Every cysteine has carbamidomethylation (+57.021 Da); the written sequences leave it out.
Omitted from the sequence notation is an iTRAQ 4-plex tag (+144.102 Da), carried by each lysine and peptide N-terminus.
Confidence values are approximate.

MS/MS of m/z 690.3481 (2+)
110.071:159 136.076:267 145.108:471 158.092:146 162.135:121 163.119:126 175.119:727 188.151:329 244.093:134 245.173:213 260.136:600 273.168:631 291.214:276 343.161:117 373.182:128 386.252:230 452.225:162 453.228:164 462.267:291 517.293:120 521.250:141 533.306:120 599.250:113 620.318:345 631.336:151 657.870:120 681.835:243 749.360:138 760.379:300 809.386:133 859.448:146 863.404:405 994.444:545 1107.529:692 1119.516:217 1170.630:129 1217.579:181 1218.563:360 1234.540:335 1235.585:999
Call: QLMNEVMNTR, probability 0.99
Mods: only the fixed ones
Molecular formula: C53[13C]3H98N17[15N]O18S2
Theoretical neutral mass: 1378.6819 Da
Precursor mass error: -0.2 ppm
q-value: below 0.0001
From protein: Cilia- and flagella-associated protein 53 (Cfap53, Q9D439)
Precursor neutral mass: 1378.682 Da
Matched peaks: tag ion (145.108) | y1-NH3 (158.092) | y1 (175.119) | int NE (244.093) | a1 (245.173) | b1 (273.168) | int NEV (343.161) | y3-NH3 (373.182) | b2 (386.252) | b3 (517.293) | y4 (521.250) | y5 (620.318) | b4 (631.336) | precursor-NH3 2+ (681.835) | y6 (749.360) | b5 (760.379) | b6 (859.448) | y7 (863.404) | y8 (994.444) | y9 (1107.529)

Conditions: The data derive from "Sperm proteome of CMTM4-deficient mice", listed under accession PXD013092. Sample origin: Mus musculus. Experimental condition: material: sperm; itraq mix: Cmtm4 knockout and wild type. Peptides were generated by digestion with trypsin. Acquired on Q Exactive.